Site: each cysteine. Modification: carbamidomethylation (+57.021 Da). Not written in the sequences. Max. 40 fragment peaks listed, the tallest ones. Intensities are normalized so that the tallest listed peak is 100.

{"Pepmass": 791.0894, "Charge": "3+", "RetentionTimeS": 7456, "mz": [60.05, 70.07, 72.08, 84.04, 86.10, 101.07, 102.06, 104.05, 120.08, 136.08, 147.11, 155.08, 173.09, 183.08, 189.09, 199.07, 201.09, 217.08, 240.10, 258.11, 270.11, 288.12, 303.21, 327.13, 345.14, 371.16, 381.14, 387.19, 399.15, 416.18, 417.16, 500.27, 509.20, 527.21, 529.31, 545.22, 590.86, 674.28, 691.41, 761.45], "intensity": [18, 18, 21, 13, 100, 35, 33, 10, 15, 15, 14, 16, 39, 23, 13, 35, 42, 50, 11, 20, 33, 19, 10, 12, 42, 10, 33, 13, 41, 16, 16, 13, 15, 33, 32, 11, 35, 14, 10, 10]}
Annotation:
m/z 147.11: y1
m/z 303.21: y2
m/z 529.31: y4
m/z 590.86: y10^2+
m/z 761.45: y13^2+
m/z 201.09: b2
m/z 288.12: b3
m/z 417.16: b4
m/z 545.22: b5
m/z 183.08: b2-H2O
m/z 270.11: b3-H2O
m/z 399.15: b4-H2O
m/z 527.21: b5-H2O
m/z 674.28: b6-H2O
m/z 102.06: a1
m/z 173.09: a2
m/z 189.09: int(SE-CO)
m/z 199.07: int(SE-H2O)
m/z 217.08: int(SE)
m/z 240.10: int(EQ-H2O)
m/z 258.11: int(EQ)
m/z 327.13: int(SEQ-H2O)
m/z 345.14: int(SEQ)
m/z 387.19: int(SADL)
m/z 416.18: int(ASEQ)
m/z 60.05: imm(S)
m/z 70.07: imm(P)
m/z 84.04: imm(E-H2O)
m/z 86.10: imm(L/I)
m/z 101.07: imm(Q)
m/z 120.08: imm(F)
Leading candidate: EASEQFSADLLPSLLQLPERK
Confidence: strong, 90%
PTMs: none; Elemental formula: C105H171N27O35; Calculated monoisotopic mass: 2370.2431 Da; Error: +1.4 ppm; Bonds covered: 9 of 20; Source protein: Saccharopine dehydrogenase [NAD(+), L-lysine-forming] (CNAG_06849, J9VJI8); Protein positions: 345-365; Measured neutral mass: 2370.246 Da

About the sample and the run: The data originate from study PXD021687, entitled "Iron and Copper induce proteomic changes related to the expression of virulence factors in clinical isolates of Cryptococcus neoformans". The sample was sourced from Cryptococcus neoformans VNI. Sample details: strain: clinical isolate 2807 (VNI); material: cytoplasmic protein extract of yeast cells; medium: minimal medium. The enzyme used for digestion was trypsin. Analysis was carried out on Q Exactive HF.